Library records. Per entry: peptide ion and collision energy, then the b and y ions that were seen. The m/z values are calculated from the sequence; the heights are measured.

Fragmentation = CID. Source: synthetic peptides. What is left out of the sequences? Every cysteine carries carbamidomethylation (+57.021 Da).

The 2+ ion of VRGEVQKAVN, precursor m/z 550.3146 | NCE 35
232.129 3% [y2]
256.177 3% [b2]
303.166 12% [y3]
399.235 17% [b7++]
431.261 4% [y4]
434.754 43% [b8++]
442.241 10% [b4]
484.288 100% [b9++]
500.780 4% [y9++]
541.309 18% [b5]
559.320 1% [y5]
658.388 2% [y6]
669.368 35% [b6]
797.463 24% [b7]
844.452 3% [y8]
868.500 14% [b8]
967.568 1% [b9]

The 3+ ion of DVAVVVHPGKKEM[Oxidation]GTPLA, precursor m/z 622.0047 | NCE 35
215.103 19% [b2]
286.140 21% [b3]
300.192 6% [y3]
385.208 15% [b4]
484.277 5% [b5]
565.838 3% [b11++]
572.805 6% [y11++]
583.345 28% [b6]
605.296 1% [y6]
630.359 3% [b12++]
641.335 9% [y12++]
690.869 33% [y13++]
720.404 4% [b7]
732.387 5% [b14++]
740.403 100% [y14++]
782.911 28% [b15++]
789.937 58% [y15++]
817.457 3% [b8]
825.456 92% [y16++]
831.438 1% [b16++]
887.980 42% [b17++]

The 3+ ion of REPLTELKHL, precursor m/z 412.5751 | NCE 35
132.102 15% [y1]
248.648 2% [b4++]
255.674 51% [y4++]
269.161 43% [y2]
286.151 32% [b2]
299.171 25% [b5++]
320.195 5% [y5++]
363.693 6% [b6++]
370.719 58% [y6++]
383.204 54% [b3]
397.256 45% [y3]
420.235 2% [b7++]
475.787 14% [y8++]
484.282 3% [b8++]
496.288 98% [b4]
510.340 86% [y4]
540.308 3% [y9++]
552.812 100% [b9++]
597.336 20% [b5]
639.382 38% [y5]
726.378 29% [b6]
740.430 26% [y6]
839.462 5% [b7]
950.567 2% [y8]
967.557 9% [b8]

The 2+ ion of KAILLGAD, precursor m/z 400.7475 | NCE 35
134.045 38% [y1]
200.139 3% [b2]
205.082 8% [y2]
262.103 53% [y3]
270.199 4% [b5++]
298.710 2% [b6++]
313.223 30% [b3]
334.229 23% [b7++]
375.187 34% [y4]
426.307 40% [b4]
488.271 46% [y5]
539.392 100% [b5]
596.413 18% [b6]
601.356 5% [y6]
667.450 97% [b7]

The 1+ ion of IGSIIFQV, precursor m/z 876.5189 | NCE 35
258.145 1% [b3]
371.229 27% [b4]
393.213 23% [y3]
484.313 38% [b5]
506.297 19% [y4]
619.381 5% [y5]
631.381 42% [b6]
706.413 7% [y6]
759.440 100% [b7]
763.435 2% [y7]

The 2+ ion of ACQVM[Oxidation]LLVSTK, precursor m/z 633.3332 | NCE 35
232.075 14% [b2]
248.160 5% [y2]
274.176 5% [y5++]
335.193 82% [y3]
360.134 10% [b3]
434.261 50% [y4]
459.202 14% [b4]
517.799 11% [y9++]
547.345 16% [y5]
597.815 12% [y10++]
606.237 10% [b5]
660.429 16% [y6]
719.321 12% [b6]
807.464 36% [y7]
832.406 45% [b7]
906.533 39% [y8]
931.474 100% [b8]
1018.506 8% [b9]
1034.591 67% [y9]
1119.554 3% [b10]

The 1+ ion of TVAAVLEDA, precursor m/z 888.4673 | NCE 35
334.124 1% [y3]
343.198 4% [b4]
442.266 25% [b5]
447.209 6% [y4]
546.277 13% [y5]
555.350 30% [b6]
617.314 10% [y6]
684.393 52% [b7]
688.351 23% [y7]
799.420 100% [b8]

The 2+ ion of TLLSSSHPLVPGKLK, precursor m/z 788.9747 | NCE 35
260.197 3% [y2]
328.223 2% [b3]
388.292 1% [y3]
415.255 3% [b4]
445.313 2% [y4]
494.819 3% [y9++]
502.287 1% [b5]
542.366 89% [y5]
581.851 2% [y11++]
589.319 1% [b6]
595.332 1% [b12++]
625.367 12% [y12++]
641.434 10% [y6]
659.380 2% [b13++]
681.909 26% [y13++]
715.922 23% [b14++]
726.378 25% [b7]
738.451 2% [y14++]
754.519 3% [y7]
823.431 1% [b8]
851.571 55% [y8]
936.515 11% [b9]
988.630 12% [y9]
1035.583 100% [b10]
1075.662 6% [y10]
1132.636 1% [b11]
1162.694 5% [y11]
1189.658 2% [b12]
1249.726 6% [y12]
1317.753 5% [b13]
1362.810 2% [y13]

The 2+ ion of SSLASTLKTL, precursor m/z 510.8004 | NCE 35
175.071 1% [b2]
233.150 24% [y2]
288.155 13% [b3]
359.193 20% [b4]
361.245 15% [y3]
394.729 2% [b8++]
423.768 10% [y8++]
445.253 100% [b9++]
446.225 31% [b5]
467.284 5% [y9++]
474.329 9% [y4]
547.272 3% [b6]
575.376 9% [y5]
660.356 20% [b7]
662.408 28% [y6]
733.445 20% [y7]
788.451 23% [b8]
846.529 6% [y8]
889.499 36% [b9]

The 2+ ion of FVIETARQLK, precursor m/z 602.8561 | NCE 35
247.144 31% [b2]
260.197 4% [y2]
358.724 7% [y6++]
360.228 10% [b3]
388.255 4% [y3]
423.246 8% [y7++]
473.261 6% [b8++]
479.788 100% [y8++]
489.271 5% [b4]
529.803 20% [b9++]
544.357 10% [y4]
590.318 2% [b5]
615.394 14% [y5]
716.441 43% [y6]
817.457 12% [b7]
845.484 47% [y7]
945.515 19% [b8]
958.568 51% [y8]
1058.599 34% [b9]